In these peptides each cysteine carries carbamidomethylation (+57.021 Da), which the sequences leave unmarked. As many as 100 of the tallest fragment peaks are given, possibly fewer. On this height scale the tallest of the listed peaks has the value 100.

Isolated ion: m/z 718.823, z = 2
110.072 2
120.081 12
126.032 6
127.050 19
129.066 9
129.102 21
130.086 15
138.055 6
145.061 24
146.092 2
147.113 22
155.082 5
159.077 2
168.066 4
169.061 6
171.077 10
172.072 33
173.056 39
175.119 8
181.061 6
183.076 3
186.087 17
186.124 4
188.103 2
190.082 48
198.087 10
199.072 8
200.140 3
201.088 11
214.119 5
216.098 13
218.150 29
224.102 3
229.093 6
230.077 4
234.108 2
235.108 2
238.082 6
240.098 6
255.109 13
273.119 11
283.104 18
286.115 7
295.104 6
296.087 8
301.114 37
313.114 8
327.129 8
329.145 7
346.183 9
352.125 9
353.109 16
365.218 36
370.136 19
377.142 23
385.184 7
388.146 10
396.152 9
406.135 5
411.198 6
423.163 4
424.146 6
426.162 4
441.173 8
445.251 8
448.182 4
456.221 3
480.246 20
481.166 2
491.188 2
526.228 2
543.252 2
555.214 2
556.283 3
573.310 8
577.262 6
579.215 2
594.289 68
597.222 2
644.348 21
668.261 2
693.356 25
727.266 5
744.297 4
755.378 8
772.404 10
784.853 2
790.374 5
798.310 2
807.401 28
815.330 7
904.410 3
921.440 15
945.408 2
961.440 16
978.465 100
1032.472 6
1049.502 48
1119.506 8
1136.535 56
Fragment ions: 147.11 (y1) | 218.15 (y2) | 365.22 (y3) | 480.25 (y4) | 594.29 (y5) | 693.36 (y6) | 807.40 (y7) | 921.44 (y8) | 978.47 (y9) | 1049.50 (y10) | 1136.54 (y11) | 173.06 (b2) | 301.11 (b3) | 388.15 (b4) | 744.30 (b8) | 129.10 (y1-H2O) | 130.09 (y1-NH3) | 200.14 (y2-H2O) | 577.26 (y5-NH3) | 790.37 (y7-NH3) | 904.41 (y8-NH3) | 961.44 (y9-NH3) | 1032.47 (y10-NH3) | 1119.51 (y11-NH3) | 283.10 (b3-H2O) | 370.14 (b4-H2O) | 441.17 (b5-H2O) | 727.27 (b8-NH3) | 145.06 (a2) | 273.12 (a3) | 129.07 (internal-AG) | 159.08 (internal-SA) | 172.07 (internal-GN) | 186.09 (internal-GQ) | 186.12 (internal-NV-CO) | 188.10 (internal-QS-CO) | 198.09 (internal-QS-H2O) | 214.12 (internal-NV) | 216.10 (internal-QS) | 229.09 (internal-NN) | 230.08 (internal-ND) | 286.12 (internal-GNN) | 329.15 (internal-VND) | 385.18 (internal-GNNV) | 448.18 (internal-NDFA) | 120.08 (F immonium)
Interpretation: N(deam)GQSAGNNVNDFAK
Confidence in the match: fairly high, 95%
Molecular formula: C58H89N19O24
Calculated mass: 1435.6328 Da
Share of listed intensity explained: 69%
From protein: VWFD domain-containing protein (A0A913X1A4)
Protein positions: 174-187
Species: Exaiptasia diaphana

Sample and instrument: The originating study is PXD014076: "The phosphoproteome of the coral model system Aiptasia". Origin (species): Exaiptasia diaphana. The proteins were cleaved with trypsin. Fragment peaks have been charge-reduced to 1+ wherever their charge could be determined.